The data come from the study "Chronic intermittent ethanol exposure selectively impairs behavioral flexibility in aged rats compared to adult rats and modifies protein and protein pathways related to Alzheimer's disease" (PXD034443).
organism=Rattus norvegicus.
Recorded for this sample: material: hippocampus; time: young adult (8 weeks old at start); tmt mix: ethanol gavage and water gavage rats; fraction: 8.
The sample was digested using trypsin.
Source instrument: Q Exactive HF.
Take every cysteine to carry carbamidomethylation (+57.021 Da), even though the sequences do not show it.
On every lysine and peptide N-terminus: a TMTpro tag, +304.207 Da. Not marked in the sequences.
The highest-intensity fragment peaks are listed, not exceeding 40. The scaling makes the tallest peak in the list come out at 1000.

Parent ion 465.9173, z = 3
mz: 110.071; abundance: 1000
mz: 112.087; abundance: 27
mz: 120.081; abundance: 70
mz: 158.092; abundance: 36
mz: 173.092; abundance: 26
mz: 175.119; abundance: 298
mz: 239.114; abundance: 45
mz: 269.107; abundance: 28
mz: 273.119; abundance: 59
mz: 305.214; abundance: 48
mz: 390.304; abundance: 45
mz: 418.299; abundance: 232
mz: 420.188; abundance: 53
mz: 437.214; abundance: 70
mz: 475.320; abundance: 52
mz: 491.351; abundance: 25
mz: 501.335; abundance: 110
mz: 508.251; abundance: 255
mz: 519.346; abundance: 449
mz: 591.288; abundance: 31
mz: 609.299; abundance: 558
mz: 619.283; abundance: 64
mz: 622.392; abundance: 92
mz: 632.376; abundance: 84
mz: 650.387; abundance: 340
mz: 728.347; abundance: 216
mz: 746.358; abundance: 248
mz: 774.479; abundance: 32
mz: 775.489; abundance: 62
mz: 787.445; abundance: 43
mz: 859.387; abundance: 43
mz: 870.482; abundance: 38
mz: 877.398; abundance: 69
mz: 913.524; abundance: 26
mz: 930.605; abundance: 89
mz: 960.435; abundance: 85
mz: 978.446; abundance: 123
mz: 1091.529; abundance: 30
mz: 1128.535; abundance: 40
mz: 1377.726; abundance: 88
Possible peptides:
1. LTMHTAFDR (confident)
Mods: only the fixed ones; Molecular formula: C55[13C]7H99N15[15N]2O17S; Precursor error: -0.0 ppm
What each peak is: imm. H = 110.071; imm. R-NH3 = 112.087; imm. F = 120.081; y1-NH3 = 158.092; internal TA = 173.092; y1 = 175.119; internal HT = 239.114; internal MH = 269.107; y2-NH3 = 273.119; whole tag = 305.214; a1 = 390.304; b1 = 418.299; y3-NH3 = 420.188; y3 = 437.214; a2 = 491.351; b2-H2O = 501.335; y4 = 508.251; b2 = 519.346; y5-H2O = 591.288; y5 = 609.299; a3 = 622.392; b3-H2O = 632.376; b3 = 650.387; y6-H2O = 728.347; y6 = 746.358; b4 = 787.445; y7-H2O = 859.387; b5-H2O = 870.482; y7 = 877.398; y8-H2O = 960.435; y8 = 978.446